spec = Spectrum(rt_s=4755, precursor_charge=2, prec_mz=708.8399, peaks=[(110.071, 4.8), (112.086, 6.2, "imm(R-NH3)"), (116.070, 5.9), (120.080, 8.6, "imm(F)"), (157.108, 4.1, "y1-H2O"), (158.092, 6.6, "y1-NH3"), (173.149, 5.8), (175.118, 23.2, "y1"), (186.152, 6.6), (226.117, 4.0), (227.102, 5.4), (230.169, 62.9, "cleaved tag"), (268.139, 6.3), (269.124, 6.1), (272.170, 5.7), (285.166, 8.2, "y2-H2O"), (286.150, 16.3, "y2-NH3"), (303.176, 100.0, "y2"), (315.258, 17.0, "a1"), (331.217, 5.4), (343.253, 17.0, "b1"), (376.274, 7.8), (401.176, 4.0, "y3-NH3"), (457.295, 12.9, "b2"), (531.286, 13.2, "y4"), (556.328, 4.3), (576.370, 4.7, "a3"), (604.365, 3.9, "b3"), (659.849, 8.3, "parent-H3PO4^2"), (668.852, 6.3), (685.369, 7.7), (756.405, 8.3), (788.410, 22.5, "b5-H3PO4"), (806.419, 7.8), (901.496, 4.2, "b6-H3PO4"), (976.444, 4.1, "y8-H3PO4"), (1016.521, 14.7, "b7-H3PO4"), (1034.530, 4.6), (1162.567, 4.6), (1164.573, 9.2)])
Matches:
* [+229.1629]-INFS[+79.9663]DLDQR	almost certain
PTMs: a TMT 6/10/11-plex tag on the N-terminus and phosphorylation on S4
Theoretical neutral mass: 1415.6649 Da
Matched intensity: 76%
Bond coverage: 6 of 8
Protein match: Pericentriolar material 1 protein (PCM1, Q15154)
Protein positions: 107-115
Measured neutral mass: 1415.665 Da
Order not shown by the fragments: S4-D5, L6-D7

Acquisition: Derived from Homo sapiens. Sample details: strain: HuCCT1; material: biliary tract cancer cells; extract: IMAC phosphopeptide enrichment. Digestion protease: trypsin. Analysis was carried out on Q Exactive.